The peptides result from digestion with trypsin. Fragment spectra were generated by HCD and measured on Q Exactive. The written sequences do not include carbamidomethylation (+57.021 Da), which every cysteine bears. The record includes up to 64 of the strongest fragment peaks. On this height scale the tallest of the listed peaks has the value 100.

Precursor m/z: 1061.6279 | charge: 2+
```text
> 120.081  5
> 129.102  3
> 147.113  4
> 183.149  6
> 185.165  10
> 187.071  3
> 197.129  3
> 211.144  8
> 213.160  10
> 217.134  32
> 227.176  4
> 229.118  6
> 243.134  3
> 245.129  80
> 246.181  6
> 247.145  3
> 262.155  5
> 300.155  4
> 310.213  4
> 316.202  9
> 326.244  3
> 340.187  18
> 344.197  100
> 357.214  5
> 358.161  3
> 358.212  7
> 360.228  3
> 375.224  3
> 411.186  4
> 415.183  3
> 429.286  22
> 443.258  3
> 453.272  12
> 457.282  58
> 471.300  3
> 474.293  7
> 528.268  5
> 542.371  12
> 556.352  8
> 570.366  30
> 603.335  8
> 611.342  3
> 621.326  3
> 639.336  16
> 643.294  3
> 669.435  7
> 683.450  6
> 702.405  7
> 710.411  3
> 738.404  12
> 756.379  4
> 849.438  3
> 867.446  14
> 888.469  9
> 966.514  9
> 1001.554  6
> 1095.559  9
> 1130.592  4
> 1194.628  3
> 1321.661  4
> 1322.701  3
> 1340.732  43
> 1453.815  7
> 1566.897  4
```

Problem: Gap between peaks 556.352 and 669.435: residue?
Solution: Peak-to-peak difference 113.083; matches leucine or isoleucine (L/I), residue mass 113.084.

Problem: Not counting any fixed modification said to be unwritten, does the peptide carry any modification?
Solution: Nope.

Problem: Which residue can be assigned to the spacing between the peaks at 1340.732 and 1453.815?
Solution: Difference 113.083, in line with leucine or isoleucine (L/I) (residue mass 113.084).

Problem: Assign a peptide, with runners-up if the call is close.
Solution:
#1 IVPFVLLPLELGEVEVEVK, secure, 99%

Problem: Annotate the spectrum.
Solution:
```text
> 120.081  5 immonium F
> 129.102  3 y1-H2O
> 147.113  4 y1
> 183.149  6 unassigned
> 185.165  10 a2
> 187.071  3 unassigned
> 197.129  3 unassigned
> 211.144  8 unassigned
> 213.160  10 b2
> 217.134  32 unassigned
> 227.176  4 unassigned
> 229.118  6 unassigned
> 243.134  3 unassigned
> 245.129  80 unassigned
> 246.181  6 y2
> 247.145  3 unassigned
> 262.155  5 unassigned
> 300.155  4 internal ELG
> 310.213  4 b3
> 316.202  9 unassigned
> 326.244  3 internal VLL
> 340.187  18 internal PLE
> 344.197  100 internal VPF
> 357.214  5 y3-H2O
> 358.161  3 internal EVE
> 358.212  7 unassigned
> 360.228  3 internal FVL
> 375.224  3 y3
> 411.186  4 unassigned
> 415.183  3 internal GEVE
> 429.286  22 a4
> 443.258  3 unassigned
> 453.272  12 internal LPLE
> 457.282  58 b4
> 471.300  3 unassigned
> 474.293  7 y4
> 528.268  5 unassigned
> 542.371  12 unassigned
> 556.352  8 b5
> 570.366  30 internal PFVLL
> 603.335  8 y5
> 611.342  3 unassigned
> 621.326  3 unassigned
> 639.336  16 internal PLELGE
> 643.294  3 unassigned
> 669.435  7 b6
> 683.450  6 unassigned
> 702.405  7 y6
> 710.411  3 unassigned
> 738.404  12 unassigned
> 756.379  4 unassigned
> 849.438  3 unassigned
> 867.446  14 unassigned
> 888.469  9 y8
> 966.514  9 unassigned
> 1001.554  6 y9
> 1095.559  9 unassigned
> 1130.592  4 y10
> 1194.628  3 unassigned
> 1321.661  4 unassigned
> 1322.701  3 unassigned
> 1340.732  43 y12
> 1453.815  7 y13
> 1566.897  4 y14
```